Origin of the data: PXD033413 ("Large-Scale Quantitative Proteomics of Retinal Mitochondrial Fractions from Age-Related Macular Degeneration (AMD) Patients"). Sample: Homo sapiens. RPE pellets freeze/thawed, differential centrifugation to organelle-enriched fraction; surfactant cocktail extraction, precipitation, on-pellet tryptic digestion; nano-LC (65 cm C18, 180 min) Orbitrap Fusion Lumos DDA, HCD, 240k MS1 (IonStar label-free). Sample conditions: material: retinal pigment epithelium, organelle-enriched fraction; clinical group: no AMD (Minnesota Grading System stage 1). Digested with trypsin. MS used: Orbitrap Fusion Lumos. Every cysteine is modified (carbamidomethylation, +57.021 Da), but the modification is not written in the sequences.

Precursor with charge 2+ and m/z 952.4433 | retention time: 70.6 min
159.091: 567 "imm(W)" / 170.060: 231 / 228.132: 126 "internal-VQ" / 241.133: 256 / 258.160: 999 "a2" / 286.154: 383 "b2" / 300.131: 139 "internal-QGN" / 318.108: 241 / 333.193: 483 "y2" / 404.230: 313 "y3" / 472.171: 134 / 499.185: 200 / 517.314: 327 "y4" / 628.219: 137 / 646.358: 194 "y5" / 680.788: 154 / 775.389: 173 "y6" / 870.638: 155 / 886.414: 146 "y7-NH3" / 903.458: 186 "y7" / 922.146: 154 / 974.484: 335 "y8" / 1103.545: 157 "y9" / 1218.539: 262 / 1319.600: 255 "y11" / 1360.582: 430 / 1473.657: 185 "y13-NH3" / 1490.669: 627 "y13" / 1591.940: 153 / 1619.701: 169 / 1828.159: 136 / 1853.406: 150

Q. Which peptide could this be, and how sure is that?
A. WVQGNTDEAQEELAWK, 99%

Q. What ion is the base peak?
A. The ion a2 gives the peak at m/z 258.160; it corresponds to the first 2 residues (WV), charge 1+, minus CO.

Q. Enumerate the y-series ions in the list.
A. y2, y3, y4, y5, y6, y7, y8, y9, y11 and y13.

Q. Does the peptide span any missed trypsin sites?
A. It has none.

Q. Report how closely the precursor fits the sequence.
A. The expected m/z is 952.4447, making the error -1.4 ppm.